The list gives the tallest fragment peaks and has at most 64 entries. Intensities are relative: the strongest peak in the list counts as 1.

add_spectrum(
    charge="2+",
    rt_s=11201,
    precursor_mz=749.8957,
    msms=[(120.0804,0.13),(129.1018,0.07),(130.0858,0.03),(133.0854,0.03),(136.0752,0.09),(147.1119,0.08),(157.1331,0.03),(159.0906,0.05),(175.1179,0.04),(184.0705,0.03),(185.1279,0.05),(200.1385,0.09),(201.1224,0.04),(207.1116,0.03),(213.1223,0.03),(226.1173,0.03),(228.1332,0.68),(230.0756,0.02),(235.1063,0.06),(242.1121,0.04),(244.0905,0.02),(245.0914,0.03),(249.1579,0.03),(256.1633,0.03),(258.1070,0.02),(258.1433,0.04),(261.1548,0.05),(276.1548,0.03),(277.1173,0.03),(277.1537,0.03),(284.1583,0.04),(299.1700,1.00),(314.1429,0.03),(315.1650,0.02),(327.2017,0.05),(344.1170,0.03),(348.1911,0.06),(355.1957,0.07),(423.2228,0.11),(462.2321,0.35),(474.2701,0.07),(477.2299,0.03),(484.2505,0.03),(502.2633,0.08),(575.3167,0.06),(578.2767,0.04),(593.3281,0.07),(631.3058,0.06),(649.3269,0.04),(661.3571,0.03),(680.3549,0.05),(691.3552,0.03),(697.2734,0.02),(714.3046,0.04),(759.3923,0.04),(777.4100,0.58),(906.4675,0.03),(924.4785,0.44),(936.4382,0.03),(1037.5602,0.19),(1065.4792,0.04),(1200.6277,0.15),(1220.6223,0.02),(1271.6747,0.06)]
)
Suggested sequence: [+43.0058]-AIAYLFPSGLFEK
Conf.: near certain, 99%
Elemental formula: C73H107N15O19; Share of listed intensity explained: 82%; Source protein: Small ribosomal subunit protein uS9m (MRPS9, P82933); Species: Homo sapiens
Annotation:
- 299.1700: b3
- 228.1332: b2
- 777.4100: y7
- 924.4785: y8
- 462.2321: b4
- 1037.5602: y9
- 1200.6277: y10
- 120.0804: imm F
- 423.2228: y3
- 136.0752: imm Y
- 200.1385: a2
- 502.2633: int PSGLF
- 147.1119: y1
- 129.1018: y1-H2O
- 593.3281: y5
- 355.1957: int PSGL
- 235.1063: int AY
- 575.3167: b5
- 348.1911: int IAY
- 631.3058: int PSGLFE
- 185.1279: int IA
- 680.3549: y6
- 759.3923: y7-H2O
- 242.1121: int PSG
- 258.1433: y2-H2O
- 906.4675: b8
- 157.1331: int IA-CO
- 207.1116: int AY-CO
- 130.0858: y1-NH3
- 277.1537: int YL
- 277.1173: int FE
- 249.1579: int YL-CO
- 276.1548: y2

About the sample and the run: Sample source (organism): Homo sapiens. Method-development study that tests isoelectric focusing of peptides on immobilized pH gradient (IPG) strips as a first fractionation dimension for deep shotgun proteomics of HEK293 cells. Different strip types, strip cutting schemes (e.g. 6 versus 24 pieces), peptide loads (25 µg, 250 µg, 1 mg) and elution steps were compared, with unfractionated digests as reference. Experimental condition: run type: fraction series; strain: HEK293; material: cells; dose: 1 mg peptide; fraction: 01. Enzyme used for proteolysis: trypsin. How were the ions fragmented? By HCD.